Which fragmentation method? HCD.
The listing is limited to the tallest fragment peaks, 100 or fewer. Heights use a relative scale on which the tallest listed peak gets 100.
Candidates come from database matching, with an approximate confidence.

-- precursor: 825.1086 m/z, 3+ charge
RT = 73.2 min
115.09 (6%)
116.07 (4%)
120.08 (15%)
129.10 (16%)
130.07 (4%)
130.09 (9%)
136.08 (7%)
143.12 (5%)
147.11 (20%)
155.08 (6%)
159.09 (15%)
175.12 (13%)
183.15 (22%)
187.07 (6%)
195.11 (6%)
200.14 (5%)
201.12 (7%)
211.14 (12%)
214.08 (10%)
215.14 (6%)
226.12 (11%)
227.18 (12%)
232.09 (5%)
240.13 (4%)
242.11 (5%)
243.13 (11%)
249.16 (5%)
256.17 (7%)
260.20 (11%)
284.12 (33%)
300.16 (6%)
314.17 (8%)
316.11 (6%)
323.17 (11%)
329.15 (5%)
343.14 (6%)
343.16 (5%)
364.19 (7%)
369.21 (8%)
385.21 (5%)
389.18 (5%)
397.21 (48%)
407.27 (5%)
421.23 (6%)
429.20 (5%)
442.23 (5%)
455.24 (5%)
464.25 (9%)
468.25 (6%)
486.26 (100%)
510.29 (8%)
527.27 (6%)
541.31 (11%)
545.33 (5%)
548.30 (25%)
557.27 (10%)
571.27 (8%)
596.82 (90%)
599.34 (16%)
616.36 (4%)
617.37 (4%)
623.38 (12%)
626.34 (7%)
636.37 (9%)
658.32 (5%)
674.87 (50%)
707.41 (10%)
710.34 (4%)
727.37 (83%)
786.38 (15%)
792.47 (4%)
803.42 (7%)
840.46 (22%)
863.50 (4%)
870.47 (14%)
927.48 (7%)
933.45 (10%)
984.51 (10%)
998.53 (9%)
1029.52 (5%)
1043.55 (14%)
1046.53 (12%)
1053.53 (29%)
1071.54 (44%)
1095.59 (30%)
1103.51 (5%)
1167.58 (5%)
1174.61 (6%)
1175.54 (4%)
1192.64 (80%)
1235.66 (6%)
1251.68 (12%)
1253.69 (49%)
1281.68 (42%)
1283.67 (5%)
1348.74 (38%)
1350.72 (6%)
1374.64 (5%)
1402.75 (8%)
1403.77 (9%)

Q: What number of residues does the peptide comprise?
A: 23 amino acid residues.

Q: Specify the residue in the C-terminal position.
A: K = lysine.

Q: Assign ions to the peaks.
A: y1 +K (147.11) | y2 +L (260.20) | y3 +F (407.27) | y5 +TQ (636.37) | y6 +A (707.41) | y7 +Y (870.47) | y8 +Q (998.53) | y9 +P (1095.59) | y9^2+ (548.30) | y10 +P (1192.64) | y10^2+ (596.82) | b5 (541.31) | b7 +AD (727.37) | b7^2+ (364.19) | b8 +I (840.46) | b9 +S (927.48) | b9^2+ (464.25) | b10 +G (984.51) | b11 +S (1071.54) | b13 +PL (1281.68) | y1-H2O (129.10) | y1-NH3 (130.09) | b7-NH3 (710.34) | b9-H2O^2+ (455.24) | b11-H2O (1053.53) | b11-H2O^2+ (527.27) | a11 (1043.55) | a13 (1253.69) | int PL-CO (183.15) | int AD (187.07) | int PP (195.11) | int IS (201.12) | int PL (211.14) | int SGS-H2O (214.08) | int IE-CO (215.14) | int PQ (226.12) | int SGS (232.09) | int GSP (242.11) | int IE (243.13) | int AAI (256.17) | int ADI (300.16) | int AIE (314.17) | int EAD (316.11) | int PPQ (323.17) | int SGSP (329.15) | int AAIE (385.21) | int PQY (389.18) | int IEAD (429.20) | int PPQYA (557.27) | int PPQYAT (658.32) | imm(F) (120.08) | imm(Y) (136.08)

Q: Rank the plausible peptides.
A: RAAIEADISGSPLPPQYATQFLK
Assignment confidence: very high

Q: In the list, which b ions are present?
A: b5, b7, b8, b9, b10, b11 and b13.